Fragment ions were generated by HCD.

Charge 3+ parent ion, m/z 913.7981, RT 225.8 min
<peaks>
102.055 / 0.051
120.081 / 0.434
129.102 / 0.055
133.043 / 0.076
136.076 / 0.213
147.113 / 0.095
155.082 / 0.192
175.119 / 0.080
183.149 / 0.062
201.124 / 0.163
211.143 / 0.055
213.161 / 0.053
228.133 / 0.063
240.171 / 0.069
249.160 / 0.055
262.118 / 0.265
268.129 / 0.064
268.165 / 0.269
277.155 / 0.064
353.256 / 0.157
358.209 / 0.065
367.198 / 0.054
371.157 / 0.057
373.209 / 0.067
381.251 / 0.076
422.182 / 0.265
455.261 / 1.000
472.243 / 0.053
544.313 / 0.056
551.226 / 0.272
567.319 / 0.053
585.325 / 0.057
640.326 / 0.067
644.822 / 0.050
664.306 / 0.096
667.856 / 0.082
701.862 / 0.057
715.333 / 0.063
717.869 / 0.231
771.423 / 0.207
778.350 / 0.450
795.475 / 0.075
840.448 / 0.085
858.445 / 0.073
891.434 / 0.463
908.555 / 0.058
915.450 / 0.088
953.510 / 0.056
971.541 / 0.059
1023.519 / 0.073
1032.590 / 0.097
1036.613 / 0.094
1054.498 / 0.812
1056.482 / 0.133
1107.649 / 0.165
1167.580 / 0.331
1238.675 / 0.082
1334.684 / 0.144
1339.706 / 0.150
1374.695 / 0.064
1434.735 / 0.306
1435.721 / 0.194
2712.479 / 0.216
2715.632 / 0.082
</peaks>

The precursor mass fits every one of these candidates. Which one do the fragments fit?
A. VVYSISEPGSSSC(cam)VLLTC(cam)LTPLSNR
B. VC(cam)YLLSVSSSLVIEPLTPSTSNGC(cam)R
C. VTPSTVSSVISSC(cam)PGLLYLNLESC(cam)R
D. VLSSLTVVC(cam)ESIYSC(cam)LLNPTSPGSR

Option C: VTPSTVSSVISSC(cam)PGLLYLNLESC(cam)R. b and y ions matched: 1 for A, 1 for B, 14 for C and 3 for D.

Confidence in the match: very high, 99%
Marked peaks:
175.119 → y1
422.182 → y3
551.226 → y4
664.306 → y5
778.350 → y6
891.434 → y7
1054.498 → y8
1167.580 → y9
1434.735 → y12
717.869 → y12^2+
201.124 → b2
585.325 → b6
858.445 → b9
971.541 → b10
367.198 → b4-H2O
567.319 → b6-H2O
840.448 → b9-H2O
155.082 → internal PG
213.161 → internal VI
228.133 → internal LN
249.160 → internal LY-CO
268.165 → internal PGL
277.155 → internal LY
373.209 → internal VSSV
381.251 → internal PGLL
472.243 → internal PSTVS
544.313 → internal PGLLY
102.055 → imm E
133.043 → imm C(cam)
136.076 → imm Y